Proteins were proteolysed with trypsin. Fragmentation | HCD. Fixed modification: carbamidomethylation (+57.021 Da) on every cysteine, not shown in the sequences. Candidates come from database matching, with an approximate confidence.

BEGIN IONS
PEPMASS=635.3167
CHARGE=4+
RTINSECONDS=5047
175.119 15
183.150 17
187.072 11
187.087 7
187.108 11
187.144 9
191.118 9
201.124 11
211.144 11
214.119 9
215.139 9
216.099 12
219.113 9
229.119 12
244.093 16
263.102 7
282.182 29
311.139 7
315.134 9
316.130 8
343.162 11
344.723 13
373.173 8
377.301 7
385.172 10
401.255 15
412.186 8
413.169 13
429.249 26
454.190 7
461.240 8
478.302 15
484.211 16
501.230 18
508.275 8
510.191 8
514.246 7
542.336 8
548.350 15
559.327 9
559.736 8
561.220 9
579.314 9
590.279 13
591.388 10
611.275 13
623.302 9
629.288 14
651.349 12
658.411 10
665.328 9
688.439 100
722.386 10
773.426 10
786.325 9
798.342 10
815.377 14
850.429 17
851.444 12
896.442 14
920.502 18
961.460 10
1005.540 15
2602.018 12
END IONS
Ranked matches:
- QSDVAQWEVNEAFSCVPLAFIK 0.90
Mods: only the fixed ones
Chemical formula: C115H172N28O35S
Neutral mass: 2537.238 Da
Order not fixed by the main ion series: Q1-S2, D3-A5, E8-V16, A19-K22
What each peak is:
| m/z | ion |
|---|---|
| 478.302 | y4 |
| 591.388 | y5 |
| 688.439 | y6 |
| 344.723 | y6^2 |
| 216.099 | b2 |
| 501.230 | b5 |
| 629.288 | b6 |
| 815.377 | b7 |
| 412.186 | b4-H2O |
| 413.169 | b4-NH3 |
| 611.275 | b6-H2O |
| 798.342 | b7-NH3 |
| 282.182 | internal-PLA |
| 343.162 | internal-EVN |
| 373.173 | internal-SDVA |
| 429.249 | internal-PLAF |
| 542.336 | internal-PLAFI |